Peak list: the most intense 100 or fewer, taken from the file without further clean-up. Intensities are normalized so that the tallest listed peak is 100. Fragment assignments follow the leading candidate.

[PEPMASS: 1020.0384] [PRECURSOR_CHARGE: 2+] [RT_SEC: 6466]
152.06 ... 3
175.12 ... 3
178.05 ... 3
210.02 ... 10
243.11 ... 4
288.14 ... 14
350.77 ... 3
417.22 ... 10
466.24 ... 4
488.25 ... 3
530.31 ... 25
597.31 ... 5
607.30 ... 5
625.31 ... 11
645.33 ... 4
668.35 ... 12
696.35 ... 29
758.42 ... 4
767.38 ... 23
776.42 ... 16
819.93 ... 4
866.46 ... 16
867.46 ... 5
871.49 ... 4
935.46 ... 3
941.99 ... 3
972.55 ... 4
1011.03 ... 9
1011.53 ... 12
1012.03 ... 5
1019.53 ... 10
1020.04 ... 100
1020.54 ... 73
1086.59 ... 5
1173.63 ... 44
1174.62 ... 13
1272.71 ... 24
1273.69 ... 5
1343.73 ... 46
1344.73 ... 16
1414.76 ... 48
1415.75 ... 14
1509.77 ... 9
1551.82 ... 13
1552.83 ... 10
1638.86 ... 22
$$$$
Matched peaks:
  175.12 y1
  417.22 y3
  530.31 y4
  645.33 y5
  758.42 y6
  871.49 y7
  972.55 y8
  1086.59 y9
  1173.63 y10
  1272.71 y11
  1343.73 y12
  1414.76 y13
  1551.82 y14
  776.42 y14^2+
  1638.86 y15
  819.93 y15^2+
  941.99 y17^2+
  288.14 b3
  488.25 b5
  625.31 b6
  696.35 b7
  767.38 b8
  866.46 b9
  1509.77 b15
  607.30 b6-H2O
  935.46 b10-H2O
  597.31 a6
  668.35 a7
  1011.03 prec-H2O^2+
  1020.04 prec^2+
  867.46 b9 M+1
  1011.53 prec-H2O^2+ M+1
  1012.03 prec-H2O^2+ M+2
  1020.54 prec^2+ M+1
  1174.62 y10 M+1
  1344.73 y12 M+1
  1415.75 y13 M+1
  1552.83 y14 M+1
Candidates:
* GVMLSHAAVSNTLLDINQR (99%)
Formula: C86H147N27O28S; Calculated monoisotopic mass: 2038.0630 Da; Error: -0.3 ppm; Share of listed intensity explained: 94%; Organism: Pseudomonas aeruginosa; Measured neutral mass: 2038.062 Da

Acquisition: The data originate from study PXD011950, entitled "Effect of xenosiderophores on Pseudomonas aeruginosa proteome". The biological material was derived from Pseudomonas aeruginosa PAO1. Experimental condition: strain: PAO1; material: cell lysate; medium: iron-starvation medium. Cleaved with trypsin. The spectra were recorded on Q Exactive.